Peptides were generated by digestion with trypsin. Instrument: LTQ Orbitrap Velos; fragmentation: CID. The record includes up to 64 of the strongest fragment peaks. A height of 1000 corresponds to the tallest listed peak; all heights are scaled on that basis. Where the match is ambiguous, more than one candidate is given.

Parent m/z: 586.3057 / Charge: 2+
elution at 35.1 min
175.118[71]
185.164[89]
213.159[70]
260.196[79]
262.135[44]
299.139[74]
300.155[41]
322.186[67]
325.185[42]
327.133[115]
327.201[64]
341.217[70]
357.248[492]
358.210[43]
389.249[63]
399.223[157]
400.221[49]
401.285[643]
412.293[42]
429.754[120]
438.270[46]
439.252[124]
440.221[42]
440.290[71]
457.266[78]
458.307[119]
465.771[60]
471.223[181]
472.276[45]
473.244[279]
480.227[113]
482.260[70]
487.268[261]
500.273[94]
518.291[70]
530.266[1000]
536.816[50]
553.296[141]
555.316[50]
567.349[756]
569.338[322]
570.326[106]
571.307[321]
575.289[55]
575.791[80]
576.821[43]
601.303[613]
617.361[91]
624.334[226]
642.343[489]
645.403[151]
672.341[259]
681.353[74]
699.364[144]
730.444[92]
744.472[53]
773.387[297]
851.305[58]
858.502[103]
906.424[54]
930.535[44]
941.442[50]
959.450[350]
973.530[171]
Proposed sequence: VLGETAAGPNSR
Assignment confidence: 99%
Modifications: none | Calculated monoisotopic mass: 1170.5993 Da | Error: -2.1 ppm | Matched intensity: 50% | Bond coverage: 7 of 11 | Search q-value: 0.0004 | Residues whose order the peaks leave open: V1-L2, G3-E4, P9-S11
Peak assignments: 175.118 y1+ +R, 473.244 y4+ +PNS, 530.266 y5+ +G, 601.303 y6+ +A, 672.341 y7+ +A, 773.387 y8+ +T, 959.450 y10+ +GE, 480.227 y10++, 213.159 b2+ +VL, 399.223 b4+ +GE, 500.273 b5+ +T, 571.307 b6+ +A, 642.343 b7+ +A, 699.364 b8+ +G, 941.442 y10-H2O+, 471.223 y10-H2O++, 482.260 b5-H2O+, 553.296 b6-H2O+, 624.334 b7-H2O+, 681.353 b8-H2O+, 185.164 a2+, 472.276 a5+, 300.155 LGE internal